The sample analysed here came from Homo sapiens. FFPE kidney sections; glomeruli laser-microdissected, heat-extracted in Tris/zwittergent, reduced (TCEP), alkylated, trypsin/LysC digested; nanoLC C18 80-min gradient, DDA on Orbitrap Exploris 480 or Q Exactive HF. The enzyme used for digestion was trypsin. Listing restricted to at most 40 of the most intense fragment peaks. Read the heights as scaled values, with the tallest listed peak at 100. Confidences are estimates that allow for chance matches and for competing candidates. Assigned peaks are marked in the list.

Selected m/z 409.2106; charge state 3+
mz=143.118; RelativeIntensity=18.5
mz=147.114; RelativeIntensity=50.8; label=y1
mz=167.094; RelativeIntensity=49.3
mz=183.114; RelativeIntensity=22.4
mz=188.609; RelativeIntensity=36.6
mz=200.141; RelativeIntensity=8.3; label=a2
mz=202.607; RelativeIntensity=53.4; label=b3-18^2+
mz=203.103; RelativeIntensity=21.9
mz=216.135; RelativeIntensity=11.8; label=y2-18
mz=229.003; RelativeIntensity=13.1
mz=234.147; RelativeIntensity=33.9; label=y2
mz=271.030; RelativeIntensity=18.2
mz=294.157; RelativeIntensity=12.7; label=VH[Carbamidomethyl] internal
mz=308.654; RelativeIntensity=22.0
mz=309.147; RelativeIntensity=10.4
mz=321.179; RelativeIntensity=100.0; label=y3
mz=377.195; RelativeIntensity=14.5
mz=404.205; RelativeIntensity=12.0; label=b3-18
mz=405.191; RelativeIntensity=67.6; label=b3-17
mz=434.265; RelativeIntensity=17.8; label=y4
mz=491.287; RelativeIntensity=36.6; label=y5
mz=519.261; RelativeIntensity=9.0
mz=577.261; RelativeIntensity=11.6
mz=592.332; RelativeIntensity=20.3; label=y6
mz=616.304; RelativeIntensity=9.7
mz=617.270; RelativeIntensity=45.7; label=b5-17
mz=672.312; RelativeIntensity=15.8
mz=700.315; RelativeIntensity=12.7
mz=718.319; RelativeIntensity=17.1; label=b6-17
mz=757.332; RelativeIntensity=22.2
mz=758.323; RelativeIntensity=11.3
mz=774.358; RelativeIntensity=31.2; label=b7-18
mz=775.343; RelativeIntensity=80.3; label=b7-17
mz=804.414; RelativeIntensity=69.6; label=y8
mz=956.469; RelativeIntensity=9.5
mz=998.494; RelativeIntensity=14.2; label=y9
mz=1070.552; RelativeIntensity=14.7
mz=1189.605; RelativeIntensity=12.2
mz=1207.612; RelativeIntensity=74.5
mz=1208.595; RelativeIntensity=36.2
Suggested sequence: QVH[Carbamidomethyl]PDTGISSK (confidence 0.85) or other (confidence 0.15)
Modifications: carbamidomethylation on H3
Theoretical neutral mass: 1224.6099 Da
Backbone bonds with an ion: 8 of 10
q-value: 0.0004